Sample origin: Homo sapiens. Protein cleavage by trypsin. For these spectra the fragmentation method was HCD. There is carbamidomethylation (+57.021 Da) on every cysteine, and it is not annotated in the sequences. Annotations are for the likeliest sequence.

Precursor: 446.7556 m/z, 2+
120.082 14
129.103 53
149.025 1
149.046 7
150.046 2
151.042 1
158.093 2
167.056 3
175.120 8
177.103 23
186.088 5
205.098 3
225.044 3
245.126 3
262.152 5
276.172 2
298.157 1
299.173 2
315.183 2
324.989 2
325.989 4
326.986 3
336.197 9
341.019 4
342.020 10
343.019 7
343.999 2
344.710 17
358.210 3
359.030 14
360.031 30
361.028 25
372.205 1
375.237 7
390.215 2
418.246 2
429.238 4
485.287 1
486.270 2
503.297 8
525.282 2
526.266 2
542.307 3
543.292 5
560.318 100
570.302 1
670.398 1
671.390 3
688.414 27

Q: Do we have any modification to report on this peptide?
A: No, none to report.

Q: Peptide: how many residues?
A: It contains 8 residues.

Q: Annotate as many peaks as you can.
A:
* 175.120 = y1
* 262.152 = y2
* 375.237 = y3
* 503.297 = y4
* 560.318 = y5
* 688.414 = y6
* 344.710 = y6^2+
* 418.246 = y7^2+
* 205.098 = b2
* 390.215 = b4
* 158.093 = y1-NH3
* 245.126 = y2-NH3
* 358.210 = y3-NH3
* 485.287 = y4-H2O
* 486.270 = y4-NH3
* 542.307 = y5-H2O
* 543.292 = y5-NH3
* 670.398 = y6-H2O
* 671.390 = y6-NH3
* 336.197 = y6-NH3^2+
* 315.183 = b3-H2O
* 372.205 = b4-H2O
* 177.103 = a2
* 186.088 = int GQ
* 276.172 = int FK
* 299.173 = int GQL
* 120.082 = immonium F

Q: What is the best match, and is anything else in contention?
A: GFKGQLSR - almost certain

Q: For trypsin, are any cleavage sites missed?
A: 1, on the C-terminal side of K3.